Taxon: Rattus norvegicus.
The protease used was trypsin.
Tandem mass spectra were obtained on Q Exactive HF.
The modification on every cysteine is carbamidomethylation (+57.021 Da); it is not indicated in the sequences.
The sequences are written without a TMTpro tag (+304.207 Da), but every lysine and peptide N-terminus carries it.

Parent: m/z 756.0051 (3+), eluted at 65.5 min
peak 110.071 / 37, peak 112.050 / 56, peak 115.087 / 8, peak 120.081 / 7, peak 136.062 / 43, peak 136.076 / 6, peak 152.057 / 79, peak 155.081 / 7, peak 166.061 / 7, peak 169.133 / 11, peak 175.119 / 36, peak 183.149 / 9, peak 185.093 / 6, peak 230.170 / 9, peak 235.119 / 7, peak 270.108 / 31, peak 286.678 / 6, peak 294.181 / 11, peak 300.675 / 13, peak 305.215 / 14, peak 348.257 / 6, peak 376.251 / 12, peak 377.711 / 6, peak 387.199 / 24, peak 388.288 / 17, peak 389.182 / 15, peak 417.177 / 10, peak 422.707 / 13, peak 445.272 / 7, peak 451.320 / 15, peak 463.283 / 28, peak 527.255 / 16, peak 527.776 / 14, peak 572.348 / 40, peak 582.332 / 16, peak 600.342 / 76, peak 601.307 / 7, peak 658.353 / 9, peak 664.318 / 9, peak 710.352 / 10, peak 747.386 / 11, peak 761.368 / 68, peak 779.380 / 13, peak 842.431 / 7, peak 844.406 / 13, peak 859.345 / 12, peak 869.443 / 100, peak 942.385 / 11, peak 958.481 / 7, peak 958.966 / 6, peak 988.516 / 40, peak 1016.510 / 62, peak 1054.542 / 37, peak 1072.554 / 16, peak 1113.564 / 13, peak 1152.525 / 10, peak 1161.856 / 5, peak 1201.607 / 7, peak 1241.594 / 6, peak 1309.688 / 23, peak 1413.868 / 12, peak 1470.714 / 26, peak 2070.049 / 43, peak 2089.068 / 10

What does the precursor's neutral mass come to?
2264.993 Da. Working: subtract the proton mass 1.00728 from the m/z, then multiply by 3.

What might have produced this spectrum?
ASHPGDFPLT(ph)PHAS(ph)PDR
Confidence: high

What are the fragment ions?
b6 869.44
b3 600.34
y7-H3PO4 761.37
b7 1016.51
a7 988.52
a3 572.35
imm H 110.07
y1 175.12
internal PGD 270.11
b2 463.28
y3 387.20
b10-H3PO4 1309.69
b3-H2O 582.33
y5-H3PO4 527.26
intact tag 305.22
b8 1113.56
b3^2 300.68
y7 859.35
b1 376.25
y8-H3PO4 942.39
internal PGDF 417.18
y10-H3PO4 1152.53
y6-H3PO4 664.32
internal PG 155.08
internal HP 235.12
imm F 120.08
b2-H2O 445.27
b5^2 377.71
a1 348.26

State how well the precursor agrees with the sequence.
Computed m/z 756.0053, giving -0.3 ppm error.

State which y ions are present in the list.
y1, y3 and y7.

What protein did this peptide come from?
Semaphorin-6B (Sema6b, O70141), residues 783 to 799.